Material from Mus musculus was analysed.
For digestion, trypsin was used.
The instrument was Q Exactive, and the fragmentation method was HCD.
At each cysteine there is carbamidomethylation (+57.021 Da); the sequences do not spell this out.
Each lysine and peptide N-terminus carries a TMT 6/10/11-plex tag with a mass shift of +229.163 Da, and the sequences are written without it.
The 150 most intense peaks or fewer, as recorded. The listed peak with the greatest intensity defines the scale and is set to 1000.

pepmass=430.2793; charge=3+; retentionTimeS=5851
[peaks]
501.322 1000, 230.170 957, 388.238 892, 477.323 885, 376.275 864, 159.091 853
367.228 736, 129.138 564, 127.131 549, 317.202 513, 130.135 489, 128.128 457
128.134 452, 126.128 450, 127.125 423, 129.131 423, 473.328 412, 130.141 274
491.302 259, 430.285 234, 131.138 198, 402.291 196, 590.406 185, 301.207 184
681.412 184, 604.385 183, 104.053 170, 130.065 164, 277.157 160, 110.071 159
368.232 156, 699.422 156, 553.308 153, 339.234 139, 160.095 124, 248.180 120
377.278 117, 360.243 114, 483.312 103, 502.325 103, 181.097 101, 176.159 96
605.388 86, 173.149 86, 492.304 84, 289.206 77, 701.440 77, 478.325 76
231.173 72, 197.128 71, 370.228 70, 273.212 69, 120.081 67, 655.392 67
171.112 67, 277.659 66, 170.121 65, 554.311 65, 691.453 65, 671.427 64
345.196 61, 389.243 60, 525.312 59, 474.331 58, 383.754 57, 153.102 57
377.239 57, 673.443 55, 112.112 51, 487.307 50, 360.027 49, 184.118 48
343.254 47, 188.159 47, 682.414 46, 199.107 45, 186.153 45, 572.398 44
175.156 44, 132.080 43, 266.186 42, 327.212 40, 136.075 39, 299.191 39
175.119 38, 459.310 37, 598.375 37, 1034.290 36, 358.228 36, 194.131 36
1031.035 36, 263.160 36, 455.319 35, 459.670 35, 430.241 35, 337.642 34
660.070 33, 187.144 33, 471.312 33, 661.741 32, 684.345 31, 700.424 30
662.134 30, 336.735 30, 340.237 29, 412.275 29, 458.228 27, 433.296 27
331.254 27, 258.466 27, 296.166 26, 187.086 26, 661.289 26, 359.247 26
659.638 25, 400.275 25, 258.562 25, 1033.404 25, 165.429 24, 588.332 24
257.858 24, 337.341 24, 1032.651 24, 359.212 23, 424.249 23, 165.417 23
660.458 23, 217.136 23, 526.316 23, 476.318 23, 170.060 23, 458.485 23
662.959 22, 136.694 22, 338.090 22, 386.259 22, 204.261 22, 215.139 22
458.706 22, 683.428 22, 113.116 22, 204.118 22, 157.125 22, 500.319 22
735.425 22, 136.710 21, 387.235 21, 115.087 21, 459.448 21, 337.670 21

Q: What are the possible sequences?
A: ASLPTLTK
Conf.: secure, 99%

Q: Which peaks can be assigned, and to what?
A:
reporter ion 126.128
reporter ion 127.125
reporter ion 127.131
reporter ion 128.128
reporter ion 128.134
reporter ion 129.131
reporter ion 129.138
reporter ion 130.135
reporter ion 130.141
reporter ion 131.138
internal PT-CO 171.112
internal PT-H2O 181.097
internal TL-CO 187.144
internal TL-H2O 197.128
internal PT 199.107
internal TL 215.139
whole tag 230.170
whole tag iso1 231.173
a1 273.212
b1 301.207
y1-NH3 359.247
a2 360.243
b2-H2O 370.228
y1 376.275
y1 iso1 377.278
b2 388.238
b2 iso1 389.243
y2-H2O 459.310
a3 473.328
a3 iso1 474.331
y2 477.323
y2 iso1 478.325
b3-H2O 483.312
b3 501.322
b3 iso1 502.325
y3-H2O 572.398
y3 590.406
b4 598.375
a5 671.427
y4-H2O 673.443
b5-H2O 681.412
b5-H2O iso1 682.414
y4 691.453
b5 699.422
b5 iso1 700.424

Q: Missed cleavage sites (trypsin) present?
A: No missed cleavages.

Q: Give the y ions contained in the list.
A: y1, y2, y3 and y4.

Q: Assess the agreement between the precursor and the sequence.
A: With a calculated m/z of 430.2795, the error comes to -0.6 ppm.